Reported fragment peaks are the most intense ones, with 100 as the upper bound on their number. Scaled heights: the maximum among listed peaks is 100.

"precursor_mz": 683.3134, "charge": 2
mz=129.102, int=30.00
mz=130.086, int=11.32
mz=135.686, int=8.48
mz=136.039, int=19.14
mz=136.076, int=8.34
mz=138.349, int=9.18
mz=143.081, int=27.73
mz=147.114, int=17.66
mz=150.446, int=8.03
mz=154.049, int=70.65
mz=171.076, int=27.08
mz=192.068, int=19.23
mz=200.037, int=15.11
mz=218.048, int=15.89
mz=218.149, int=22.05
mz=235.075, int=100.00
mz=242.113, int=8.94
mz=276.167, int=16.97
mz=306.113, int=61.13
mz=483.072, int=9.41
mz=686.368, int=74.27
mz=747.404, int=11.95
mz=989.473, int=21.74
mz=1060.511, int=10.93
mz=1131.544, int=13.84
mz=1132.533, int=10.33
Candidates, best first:
1. SM(+15.99)AASTDPEELAK - 99%
Modifications: oxidation on M2 | Formula: C55H92N14O24S | Theoretical neutral mass: 1364.6130 Da | Precursor error: -0.5 ppm | Matched intensity: 66% | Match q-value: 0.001 | Protein: Aryl-phospho-beta-D-glucosidase BglH (bglH, P40740) | Residues: 309-321 | Neutral mass: 1364.612 Da | Order taken from the database: S1-M2, S5-D7, P8-L11
Peak labels: 235.075: b2, 686.368: y6, 306.113: b3, 129.102: y1-H2O, 143.081: int. AA, 171.076: b2-CH4SO, 218.149: y2, 989.473: y9, 147.114: y1, 1131.544: y11, 130.086: y1-NH3, 1060.511: y10, 242.113: b3-CH4SO

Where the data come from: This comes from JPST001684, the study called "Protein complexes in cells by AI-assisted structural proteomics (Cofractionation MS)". The sample was obtained from Bacillus subtilis subsp. subtilis str. 168. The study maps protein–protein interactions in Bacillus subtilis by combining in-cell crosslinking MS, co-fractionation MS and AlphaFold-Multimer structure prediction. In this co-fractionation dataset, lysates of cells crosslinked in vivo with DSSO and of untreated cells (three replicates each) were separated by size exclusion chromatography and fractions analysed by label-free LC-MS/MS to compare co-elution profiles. Proteolysis was carried out with trypsin. The peptides were measured on Q Exactive.